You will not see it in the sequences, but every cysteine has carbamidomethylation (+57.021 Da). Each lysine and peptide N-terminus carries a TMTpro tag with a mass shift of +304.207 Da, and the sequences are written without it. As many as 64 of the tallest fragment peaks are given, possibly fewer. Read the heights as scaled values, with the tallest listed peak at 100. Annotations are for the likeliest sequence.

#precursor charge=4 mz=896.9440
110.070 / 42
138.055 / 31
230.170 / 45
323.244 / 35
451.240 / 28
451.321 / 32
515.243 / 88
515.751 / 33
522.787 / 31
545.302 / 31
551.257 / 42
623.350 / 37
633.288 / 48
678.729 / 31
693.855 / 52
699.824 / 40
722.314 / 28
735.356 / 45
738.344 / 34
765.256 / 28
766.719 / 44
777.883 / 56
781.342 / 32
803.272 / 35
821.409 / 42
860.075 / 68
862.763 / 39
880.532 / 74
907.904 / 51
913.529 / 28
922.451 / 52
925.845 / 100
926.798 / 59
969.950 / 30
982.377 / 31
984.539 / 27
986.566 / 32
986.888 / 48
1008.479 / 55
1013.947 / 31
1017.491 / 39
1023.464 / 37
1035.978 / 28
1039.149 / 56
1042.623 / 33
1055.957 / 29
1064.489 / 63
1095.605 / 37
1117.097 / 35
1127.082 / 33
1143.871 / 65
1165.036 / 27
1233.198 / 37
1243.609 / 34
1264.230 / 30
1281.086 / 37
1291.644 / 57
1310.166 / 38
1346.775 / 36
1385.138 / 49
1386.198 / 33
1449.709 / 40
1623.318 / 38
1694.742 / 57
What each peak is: y_1 at 451.32; b_6 2+ at 515.24; b_10 2+ at 699.82; b_12 2+ at 777.88; b_14 2+ at 907.90; b_16-H2O 2+ at 1013.95; b_17-H2O 2+ at 1064.49; H immonium at 110.07
Best hit: AEEHEESQGPVGMETETINQQLNMFK
Match confidence: low
Precursor neutral mass: 3583.747 Da

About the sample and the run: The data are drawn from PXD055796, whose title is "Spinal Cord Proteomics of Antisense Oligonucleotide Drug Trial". The sample material stems from Homo sapiens. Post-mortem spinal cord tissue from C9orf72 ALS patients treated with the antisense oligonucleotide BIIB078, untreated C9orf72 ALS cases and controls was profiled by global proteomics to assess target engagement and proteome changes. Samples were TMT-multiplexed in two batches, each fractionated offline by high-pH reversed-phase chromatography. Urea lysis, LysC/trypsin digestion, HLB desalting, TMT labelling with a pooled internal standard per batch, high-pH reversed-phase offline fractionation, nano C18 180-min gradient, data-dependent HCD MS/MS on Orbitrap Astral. Experimental condition: run type: fraction series; material: spinal cord tissue; extract: high-pH reversed-phase peptide fraction; fraction: 62. Digestion enzyme: trypsin. Peptides were fragmented with HCD and the spectra were recorded on Orbitrap Astral.